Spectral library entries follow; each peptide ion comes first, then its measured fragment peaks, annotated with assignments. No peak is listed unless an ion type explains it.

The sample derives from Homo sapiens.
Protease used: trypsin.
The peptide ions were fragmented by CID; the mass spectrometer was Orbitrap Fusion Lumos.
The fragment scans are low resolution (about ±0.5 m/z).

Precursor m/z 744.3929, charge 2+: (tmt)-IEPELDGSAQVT
347.19 = 6 [y_3] | 472.39 = 19 [b_2] | 562.38 = 100 [y_6] | 698.40 = 12 [b_4] | 735.52 = 45 [precursor-H2O++] | 811.43 = 20 [b_5] | 926.56 = 17 [b_6] | 983.53 = 7 [b_7]
1070.80 = 24 [b_8] | 1141.64 = 27 [b_9] | 1269.68 = 20 [b_10] | 1270.74 = 8 [b_10 iso1]
How sure: secure

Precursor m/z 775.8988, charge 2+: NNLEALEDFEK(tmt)
314.15 = 5 [a_3] | 325.13 = 7 [b_3-NH3] | 342.13 = 17 [b_3] | 376.22 = 38 [y_1] | 443.21 = 4 [a_4] | 454.12 = 6 [b_4-NH3] | 471.23 = 15 [b_4] | 505.29 = 38 [y_2]
525.20 = 14 [b_5-NH3] | 542.16 = 21 [b_5] | 638.24 = 25 [b_6-NH3] | 652.36 = 41 [y_3] | 653.40 = 4 [y_3 iso1] | 655.31 = 36 [b_6] | 661.74 = 9 [y_9++] | 749.35 = 16 [y_4-H2O]
878.48 = 5 [y_5-H2O] | 896.59 = 100 [y_5] | 899.39 = 18 [b_8] | 1009.59 = 47 [y_6] | 1010.56 = 7 [y_6 iso1] | 1029.47 = 10 [b_9-NH3] | 1046.47 = 14 [b_9] | 1047.59 = 5 [b_9 iso1]
1080.60 = 51 [y_7] | 1081.77 = 7 [y_7 iso1] | 1158.46 = 8 [b_10-NH3] | 1175.60 = 24 [b_10] | 1176.75 = 4 [b_10 iso1] | 1209.65 = 37 [y_8] | 1210.78 = 7 [y_8 iso1] | 1322.68 = 6 [y_9]
How sure: secure

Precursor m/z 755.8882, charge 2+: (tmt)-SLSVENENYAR
289.16 = 5 [a_1] | 317.21 = 17 [b_1] | 402.36 = 7 [a_2] | 430.26 = 20 [b_2] | 489.28 = 5 [a_3] | 499.29 = 5 [b_3-H2O] | 506.23 = 9 [y_4-NH3] | 517.29 = 23 [b_3]
523.27 = 39 [y_4] | 524.24 = 5 [y_4 iso1] | 598.33 = 10 [b_4-H2O] | 616.37 = 23 [b_4] | 745.38 = 34 [b_5] | 747.12 = 100 [precursor-H2O++] | 749.28 = 6 [y_6-NH3] | 766.38 = 30 [y_6]
859.48 = 14 [b_6] | 895.48 = 25 [y_7] | 960.48 = 5 [a_7] | 988.65 = 45 [b_7] | 994.45 = 18 [y_8] | 1081.49 = 35 [y_9] | 1082.50 = 8 [y_9 iso1] | 1102.60 = 22 [b_8]
1194.55 = 24 [y_10] | 1195.49 = 7 [y_10 iso1] | 1265.63 = 10 [b_9] | 1336.58 = 24 [b_10] | 1337.56 = 6 [b_10 iso1]
How sure: secure

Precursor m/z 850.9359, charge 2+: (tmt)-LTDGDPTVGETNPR
315.27 = 1 [a_1] | 343.26 = 4 [b_1] | 444.32 = 2 [b_2] | 487.27 = 6 [y_4] | 559.29 = 30 [b_3] | 560.22 = 3 [b_3 iso1] | 673.25 = 4 [y_6] | 731.38 = 79 [b_5]
732.50 = 5 [b_5 iso1] | 842.07 = 5 [precursor-H2O++] | 911.49 = 2 [b_7-H2O] | 952.49 = 2 [y_9-H2O] | 970.62 = 100 [y_9] | 1028.60 = 3 [b_8] | 1142.72 = 24 [y_11] | 1214.58 = 4 [b_10]
1257.60 = 2 [y_12] | 1358.58 = 6 [y_13] | 1359.52 = 1 [y_13 iso1] | 1429.71 = 4 [b_12]
How sure: secure